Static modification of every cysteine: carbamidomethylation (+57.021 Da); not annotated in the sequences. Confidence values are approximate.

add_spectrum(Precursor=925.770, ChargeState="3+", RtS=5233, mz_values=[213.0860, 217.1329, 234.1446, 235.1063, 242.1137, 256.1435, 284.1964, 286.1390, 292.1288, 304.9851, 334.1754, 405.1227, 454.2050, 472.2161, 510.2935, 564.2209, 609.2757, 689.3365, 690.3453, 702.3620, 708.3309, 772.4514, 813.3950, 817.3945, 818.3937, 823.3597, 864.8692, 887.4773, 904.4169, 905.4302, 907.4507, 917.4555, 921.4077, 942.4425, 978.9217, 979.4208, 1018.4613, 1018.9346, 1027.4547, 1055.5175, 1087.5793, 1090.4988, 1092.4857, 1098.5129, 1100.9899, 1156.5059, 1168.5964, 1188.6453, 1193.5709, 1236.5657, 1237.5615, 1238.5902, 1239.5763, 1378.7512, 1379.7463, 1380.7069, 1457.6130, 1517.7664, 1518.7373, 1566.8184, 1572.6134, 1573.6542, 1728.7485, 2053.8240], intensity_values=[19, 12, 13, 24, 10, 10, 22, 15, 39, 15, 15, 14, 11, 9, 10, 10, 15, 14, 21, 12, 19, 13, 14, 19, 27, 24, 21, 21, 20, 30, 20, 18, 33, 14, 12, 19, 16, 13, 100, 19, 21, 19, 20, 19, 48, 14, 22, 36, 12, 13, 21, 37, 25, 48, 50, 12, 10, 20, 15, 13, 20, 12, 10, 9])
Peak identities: 609.2757 is y5, 708.3309 is y6 +V, 823.3597 is y7 +D, 1098.5129 is y9 +FK, 1457.6130 is y12 +DED, 1728.7485 is y15 +GVD, 864.8692 is y15 2+, 921.4077 is y16 2+ +L, 978.9217 is y17 2+ +D, 1027.4547 is y18 2+ +P, 1100.9899 is y19 2+ +F, 284.1964 is b3 +IGI, 1018.4613 is y18-H2O 2+, 1018.9346 is y18-NH3 2+, 1092.4857 is y19-NH3 2+, 1156.5059 is y20-NH3 2+, 1237.5615 is y21-H2O 2+, 917.4555 is b8-NH3, 286.1390 is int. DLG, 334.1754 is int. GIY, 979.4208 is y17 2+ iso1
Candidates:
- IGIYQFPDLGVDDEDFKDVSMTDR [strong, 90%]
Modified residues: none
Formula: C122H183N29O43S
Calculated mass: 2774.2745 Da
Explained intensity: 37%
Bonds covered: 11 of 23
Neutral mass: 2774.288 Da
Residues whose order the peaks leave open: I1-I3, Y4-Q5, G10-D12, D13-D15, F16-K17, S20-R24

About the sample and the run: The proteins had been digested by trypsin. The measurements used Q Exactive HF-X as the mass spectrometer and HCD for fragmentation.